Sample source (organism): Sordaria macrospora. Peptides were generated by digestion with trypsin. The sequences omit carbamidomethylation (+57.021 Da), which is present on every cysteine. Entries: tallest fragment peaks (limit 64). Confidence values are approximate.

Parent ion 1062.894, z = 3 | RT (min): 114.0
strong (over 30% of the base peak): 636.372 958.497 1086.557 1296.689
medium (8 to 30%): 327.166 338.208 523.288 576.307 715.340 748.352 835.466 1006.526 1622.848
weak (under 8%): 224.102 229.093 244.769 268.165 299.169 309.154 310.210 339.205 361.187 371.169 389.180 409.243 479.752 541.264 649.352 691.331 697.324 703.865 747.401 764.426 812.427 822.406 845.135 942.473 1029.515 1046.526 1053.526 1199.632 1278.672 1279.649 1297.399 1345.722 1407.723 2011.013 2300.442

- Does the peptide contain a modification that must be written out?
  Yes. On the peptide: cyclisation to pyroglutamate on the N-terminus.

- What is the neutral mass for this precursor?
  3185.660 Da = 3 × (m/z − 1.00728).

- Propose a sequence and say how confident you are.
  {"(pyro)-QLLANLQANGGLPGSFPTQPIGAPIGDNSSLR": "99%"}

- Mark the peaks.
  229.093 NGG internal, 268.165 GLP internal, 299.169 LAN internal, 309.154 PTQ-18 internal, 310.210 a3, 327.166 PTQ internal, 338.208 b3, 339.205 QPI internal, 389.180 PGSF internal, 409.243 b4, 479.752 y9^2, 523.288 b5, 576.307 y5, 636.372 b6, 691.331 y6, 703.865 y14-18^2, 747.401 b7-17, 748.352 y7, 764.426 b7, 835.466 b8, 958.497 y9, 1006.526 b10, 1029.515 y10, 1046.526 b11-17, 1086.557 y11, 1199.632 y12, 1278.672 y13-18, 1279.649 y13-17, 1296.689 y13, 1407.723 y14-17, 1622.848 y16, 2011.013 y20

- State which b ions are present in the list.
  b3, b4, b5, b6, b7, b8 and b10.

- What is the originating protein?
  GYF domain-containing protein (SMACR_07280, A0A8S8ZI36), residues 954 to 985.

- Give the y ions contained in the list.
  y5, y6, y7, y9, y10, y11, y12, y13, y16 and y20.